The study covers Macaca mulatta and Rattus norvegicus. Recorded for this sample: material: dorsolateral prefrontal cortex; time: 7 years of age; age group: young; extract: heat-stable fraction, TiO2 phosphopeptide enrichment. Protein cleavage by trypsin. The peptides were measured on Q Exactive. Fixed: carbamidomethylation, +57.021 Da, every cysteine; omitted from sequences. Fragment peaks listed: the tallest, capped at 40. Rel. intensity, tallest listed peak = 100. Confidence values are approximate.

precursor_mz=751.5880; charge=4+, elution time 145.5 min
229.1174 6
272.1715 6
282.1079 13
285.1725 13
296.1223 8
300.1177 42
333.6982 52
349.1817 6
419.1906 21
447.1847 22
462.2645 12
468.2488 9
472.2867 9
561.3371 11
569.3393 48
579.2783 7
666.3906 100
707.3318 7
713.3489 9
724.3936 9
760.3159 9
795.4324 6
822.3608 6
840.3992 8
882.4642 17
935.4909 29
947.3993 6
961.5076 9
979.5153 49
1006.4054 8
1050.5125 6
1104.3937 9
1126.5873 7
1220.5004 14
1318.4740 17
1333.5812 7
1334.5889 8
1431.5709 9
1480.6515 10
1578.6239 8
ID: KTSFDQDS[+79.9663]DVDIFPSDFPSEPPSLPR (confidence 99%)
PTMs: phosphorylation on S8 | Chemical formula: C130H192N31O49P | Calculated mass: 3002.3223 Da | Precursor error: +0.2 ppm | Explained intensity: 79% | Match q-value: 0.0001 | Protein: DNA topoisomerase 2 (TOP2B, F7E563) | Taxon: Macaca mulatta | Precursor neutral mass: 3002.323 Da
Peak identities: 229.1174 = internal-DI; 272.1715 = y2; 282.1079 = internal-PSD-H2O; 285.1725 = y5++; 300.1177 = internal-PSD; 333.6982 = y6++; 447.1847 = internal-FPSD; 472.2867 = y4; 569.3393 = y5; 579.2783 = b5; 666.3906 = y6; 707.3318 = b6; 713.3489 = y13++; 795.4324 = y7; 822.3608 = b7; 882.4642 = y8; 961.5076 = y9-H2O; 979.5153 = y9; 1006.4054 = b9-H3PO4; 1104.3937 = b9; 1126.5873 = y10; 1220.5004 = b11-H3PO4; 1318.4740 = b11; 1333.5812 = b12-H3PO4; 1334.5889 = b12-H3PO4 isotope; 1431.5709 = b12; 1480.6515 = b13-H3PO4; 1578.6239 = b13